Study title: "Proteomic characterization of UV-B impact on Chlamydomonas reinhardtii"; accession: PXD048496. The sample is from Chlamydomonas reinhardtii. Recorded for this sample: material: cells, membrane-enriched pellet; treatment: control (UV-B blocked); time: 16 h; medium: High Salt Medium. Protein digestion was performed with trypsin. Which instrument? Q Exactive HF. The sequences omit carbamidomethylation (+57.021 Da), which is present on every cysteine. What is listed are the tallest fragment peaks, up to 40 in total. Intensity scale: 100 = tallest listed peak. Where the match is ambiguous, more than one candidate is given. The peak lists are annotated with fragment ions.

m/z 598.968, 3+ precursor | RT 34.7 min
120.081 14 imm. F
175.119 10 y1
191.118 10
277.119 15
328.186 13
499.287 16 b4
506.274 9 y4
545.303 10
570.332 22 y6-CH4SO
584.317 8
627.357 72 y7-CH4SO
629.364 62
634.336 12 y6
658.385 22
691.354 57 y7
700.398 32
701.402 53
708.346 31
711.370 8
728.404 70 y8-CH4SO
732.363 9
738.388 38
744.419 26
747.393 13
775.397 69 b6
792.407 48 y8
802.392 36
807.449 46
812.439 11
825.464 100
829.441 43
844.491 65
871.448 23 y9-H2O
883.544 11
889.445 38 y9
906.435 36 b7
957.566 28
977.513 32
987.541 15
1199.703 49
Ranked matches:
  KEQIFEMPTGGAAIM[Oxidation]R [very high]
Calculated monoisotopic mass: 1793.8804 Da; Intensity explained: 39%; Bonds covered: 8 of 15; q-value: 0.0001; Precursor neutral mass: 1793.882 Da